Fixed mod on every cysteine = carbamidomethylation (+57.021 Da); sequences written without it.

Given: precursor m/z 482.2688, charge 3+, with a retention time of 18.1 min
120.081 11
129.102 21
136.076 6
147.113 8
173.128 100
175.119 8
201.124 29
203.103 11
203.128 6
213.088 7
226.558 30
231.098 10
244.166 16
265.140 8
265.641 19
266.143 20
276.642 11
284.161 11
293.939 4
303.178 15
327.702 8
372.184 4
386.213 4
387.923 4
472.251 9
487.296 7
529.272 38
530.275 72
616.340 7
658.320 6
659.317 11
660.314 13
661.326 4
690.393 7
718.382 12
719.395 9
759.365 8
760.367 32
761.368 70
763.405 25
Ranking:
#1 TQKNPLFESRPK: high
Mods: none | Formula: C64H105N19O19 | Theoretical neutral mass: 1443.7834 Da | Mass error: +0.8 ppm | Share of listed intensity explained: 18% | Bond coverage: 6 of 11 | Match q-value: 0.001 | From protein: 60S ribosomal protein L8 (FOMPIDRAFT_1127094, S8DYJ1)
Fragment assignments: immonium F at 120.081, y1-H2O at 129.102, y1 at 147.113, b2-NH3 at 213.088, y2 at 244.166, b5-NH3(2+) at 276.642, b4 at 472.251, y4 at 487.296, y5 at 616.340, y6 at 763.405

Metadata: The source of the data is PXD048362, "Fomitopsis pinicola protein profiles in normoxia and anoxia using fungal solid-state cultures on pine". The biological material was derived from Fomitopsis pinicola. The digestion used trypsin. Spectrometer: Orbitrap Exploris 480.